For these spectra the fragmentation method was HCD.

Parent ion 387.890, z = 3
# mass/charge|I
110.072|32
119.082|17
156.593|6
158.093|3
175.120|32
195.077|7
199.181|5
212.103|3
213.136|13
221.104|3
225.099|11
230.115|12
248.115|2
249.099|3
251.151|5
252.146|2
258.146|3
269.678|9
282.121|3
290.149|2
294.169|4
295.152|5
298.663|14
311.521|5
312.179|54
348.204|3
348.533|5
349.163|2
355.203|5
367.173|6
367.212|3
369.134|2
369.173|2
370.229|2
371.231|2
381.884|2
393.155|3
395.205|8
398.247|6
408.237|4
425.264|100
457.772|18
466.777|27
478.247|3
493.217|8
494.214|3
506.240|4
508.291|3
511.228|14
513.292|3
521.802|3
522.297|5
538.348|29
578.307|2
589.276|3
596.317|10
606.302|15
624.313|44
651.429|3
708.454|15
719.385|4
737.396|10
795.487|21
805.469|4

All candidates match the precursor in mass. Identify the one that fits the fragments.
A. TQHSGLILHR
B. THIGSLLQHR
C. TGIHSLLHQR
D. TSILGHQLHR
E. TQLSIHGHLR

Answer: A, TQHSGLILHR.

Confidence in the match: 99%
Ion assignments: y(1) +R at 175.12; y(2) +H at 312.18; y(2)²⁺ at 156.59; y(3) +L at 425.26; y(3)²⁺ at 213.14; y(4) +I at 538.35; y(4)²⁺ at 269.68; y(5) +L at 651.43; y(6) +G at 708.45; y(7) +S at 795.49; y(7)²⁺ at 398.25; y(8)²⁺ +H at 466.78; y(8)³⁺ at 311.52; b(2) +TQ at 230.12; b(3) +H at 367.17; b(5) +SG at 511.23; b(6) +L at 624.31; b(7) +I at 737.40; y(1)-NH3 at 158.09; y(2)-H2O at 294.17; y(2)-NH3 at 295.15; y(3)-NH3 at 408.24; y(8)-H2O²⁺ at 457.77; y(9)-H2O²⁺ at 521.80; y(9)-NH3²⁺ at 522.30; b(2)-H2O at 212.10; b(3)-H2O at 349.16; b(5)-H2O at 493.22; b(6)-H2O at 606.30; b(7)-H2O at 719.39; a(6) at 596.32; precursor-H2O³⁺ at 381.88; HS internal at 225.10; LH internal at 251.15; SGL internal at 258.15; HSG internal at 282.12; SGLI internal at 371.23; HSGL internal at 395.21; imm(H) at 110.07